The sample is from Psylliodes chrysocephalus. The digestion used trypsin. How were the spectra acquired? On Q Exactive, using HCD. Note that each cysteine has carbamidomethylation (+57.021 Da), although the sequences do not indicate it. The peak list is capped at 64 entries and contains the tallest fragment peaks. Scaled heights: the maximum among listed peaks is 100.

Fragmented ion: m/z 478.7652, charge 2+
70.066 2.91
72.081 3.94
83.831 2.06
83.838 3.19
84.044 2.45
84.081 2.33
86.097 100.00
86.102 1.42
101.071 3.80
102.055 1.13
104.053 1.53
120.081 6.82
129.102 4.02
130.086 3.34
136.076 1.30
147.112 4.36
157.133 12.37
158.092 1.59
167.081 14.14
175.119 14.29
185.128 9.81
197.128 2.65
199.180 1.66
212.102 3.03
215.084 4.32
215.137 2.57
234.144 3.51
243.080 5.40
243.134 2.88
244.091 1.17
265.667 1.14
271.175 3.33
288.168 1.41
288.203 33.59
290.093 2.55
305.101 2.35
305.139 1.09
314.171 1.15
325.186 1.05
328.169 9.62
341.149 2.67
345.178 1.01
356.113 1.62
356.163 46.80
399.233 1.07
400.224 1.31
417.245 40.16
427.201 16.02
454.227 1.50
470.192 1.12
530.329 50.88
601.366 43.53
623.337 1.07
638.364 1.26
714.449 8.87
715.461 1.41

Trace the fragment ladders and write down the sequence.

The precursor ion at m/z 478.7652 carries charge 2+, so its neutral mass is 955.516 Da.

y series, read from the C-terminus, starting from water plus a proton (19.018):
y1 175.119: +156.101 = R
y2 288.203: +113.084 = L/I
y3 417.245: +129.042 = E
y4 530.329: +113.084 = L/I
y5 601.366: +71.037 = A
y6 714.449: +113.083 = L/I
Taking the last y ion from MH+ leaves 242.07 = a gap, not read here

b series read N-terminus first; origin at a proton (1.007):
b ion 243.080: +242.073 = a gap, not read here
b ion 356.163: +113.083 = L/I
b ion 427.201: +71.038 = A

So far the sequence reads <gap 242.073>LALELR, with masses in place of the unread parts. Leu and Ile weigh the same, so both are written L.

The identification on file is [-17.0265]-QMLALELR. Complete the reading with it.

[-17.0265]-QM weighs 242.073, for the gap of 242.073.
The peptide's calculated mass is 955.516 Da.

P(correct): 0.99
Fragment annotation:
175.119,y1 +R
288.203,y2 +L
417.245,y3 +E
530.329,y4 +L
265.667,y4^2
601.366,y5 +A
714.449,y6 +L
243.080,b2 +[-17.0265]-QM
356.163,b3 +L
427.201,b4 +A
158.092,y1-NH3
271.175,y2-NH3
399.233,y3-H2O
84.044,a1
215.084,a2
328.169,a3
157.133,LA-CO internal
185.128,LA internal
215.137,LE-CO internal
243.134,LE internal
314.171,ALE internal
86.097,imm. L/I
101.071,imm. Q
102.055,imm. E
104.053,imm. M